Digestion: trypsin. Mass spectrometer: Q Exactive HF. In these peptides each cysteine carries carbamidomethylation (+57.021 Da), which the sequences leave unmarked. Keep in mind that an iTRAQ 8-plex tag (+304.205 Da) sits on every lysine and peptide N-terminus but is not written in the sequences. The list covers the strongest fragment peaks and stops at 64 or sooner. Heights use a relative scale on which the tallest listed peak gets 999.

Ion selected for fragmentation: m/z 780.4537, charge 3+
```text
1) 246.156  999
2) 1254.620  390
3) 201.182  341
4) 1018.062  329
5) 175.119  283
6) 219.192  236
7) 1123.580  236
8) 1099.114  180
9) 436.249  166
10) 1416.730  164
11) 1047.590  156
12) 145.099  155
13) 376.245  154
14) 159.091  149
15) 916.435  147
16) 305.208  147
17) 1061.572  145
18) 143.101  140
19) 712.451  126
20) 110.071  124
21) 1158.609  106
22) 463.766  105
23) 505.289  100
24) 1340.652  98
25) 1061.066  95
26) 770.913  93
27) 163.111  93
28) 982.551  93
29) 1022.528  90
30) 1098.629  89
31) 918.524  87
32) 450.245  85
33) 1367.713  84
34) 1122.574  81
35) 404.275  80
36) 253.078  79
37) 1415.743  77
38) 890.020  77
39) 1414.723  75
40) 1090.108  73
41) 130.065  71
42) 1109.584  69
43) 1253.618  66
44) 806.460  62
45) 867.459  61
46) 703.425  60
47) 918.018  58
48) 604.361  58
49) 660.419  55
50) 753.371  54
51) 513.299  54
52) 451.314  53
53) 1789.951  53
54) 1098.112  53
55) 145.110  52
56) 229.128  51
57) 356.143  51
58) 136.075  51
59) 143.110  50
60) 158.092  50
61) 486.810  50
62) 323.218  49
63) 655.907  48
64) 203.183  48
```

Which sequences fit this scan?
AEVVLRPQLLPEEVTDAR
Match probability: 0.90

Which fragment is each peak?
158.09 -> y1-NH3+ | 175.12 -> y1+ | 229.13 -> y2-NH3+ | 246.16 -> y2+ | 356.14 -> int PEE | 376.25 -> b1+ | 486.81 -> b6++ | 505.29 -> b2+ | 604.36 -> b3+ | 655.91 -> b9++ | 703.43 -> b4+ | 712.45 -> b10++ | 890.02 -> b13++ | 916.44 -> y8+ | 918.02 -> y16++ | 918.52 -> y16++ 13C | 982.55 -> y17++ | 1047.59 -> b16++ | 1253.62 -> y11-NH3+ | 1367.71 -> y12+

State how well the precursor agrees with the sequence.
Calculation gives m/z 780.4460, hence an error of +9.8 ppm.

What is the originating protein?
Mitochondrial-processing peptidase subunit alpha (C7M84_003981, A0A423TLP0), residues 162 to 179.

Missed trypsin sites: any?
None were missed.